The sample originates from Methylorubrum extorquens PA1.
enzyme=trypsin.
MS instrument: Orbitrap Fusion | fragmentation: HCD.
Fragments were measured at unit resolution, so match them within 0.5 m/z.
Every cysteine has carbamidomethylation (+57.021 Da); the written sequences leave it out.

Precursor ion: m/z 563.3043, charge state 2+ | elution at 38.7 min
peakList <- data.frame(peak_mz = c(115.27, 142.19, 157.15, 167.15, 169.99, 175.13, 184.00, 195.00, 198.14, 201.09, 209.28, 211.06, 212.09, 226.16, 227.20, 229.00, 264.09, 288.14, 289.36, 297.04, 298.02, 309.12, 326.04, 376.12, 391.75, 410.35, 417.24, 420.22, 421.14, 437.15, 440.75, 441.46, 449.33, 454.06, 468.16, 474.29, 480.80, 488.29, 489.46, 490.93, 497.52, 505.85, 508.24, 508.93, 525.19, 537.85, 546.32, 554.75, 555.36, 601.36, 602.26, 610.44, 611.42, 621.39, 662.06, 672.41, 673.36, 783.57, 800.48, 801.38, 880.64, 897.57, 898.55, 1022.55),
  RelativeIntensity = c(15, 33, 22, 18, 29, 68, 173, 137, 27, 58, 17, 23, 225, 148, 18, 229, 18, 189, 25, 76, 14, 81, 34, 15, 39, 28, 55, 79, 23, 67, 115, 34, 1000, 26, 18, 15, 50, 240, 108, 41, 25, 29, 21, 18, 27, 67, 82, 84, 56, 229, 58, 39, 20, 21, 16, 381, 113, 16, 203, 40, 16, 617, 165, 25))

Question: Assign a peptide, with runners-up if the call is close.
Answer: NNPQALAELR
Posterior probability: 99%
Alternatives: -

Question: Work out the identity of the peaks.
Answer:
y8++ 449.33
y8 897.57
y6 672.41
y4 488.29
b2 229.00
y5 601.36
b2-NH3 212.09
y7 800.48
y2 288.14
y8 13C 898.55
y6 13C 673.36
b3-NH3 309.12
y1 175.13
b4-NH3 437.15
y5 13C 602.26
a2 201.09
y3 417.24
y7 13C 801.38
b3 326.04
b5 525.19
b4 454.06
b2-H2O 211.06
y1-H2O 157.15
b6-NH3 621.39
b5-NH3 508.24

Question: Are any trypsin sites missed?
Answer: Count: 0.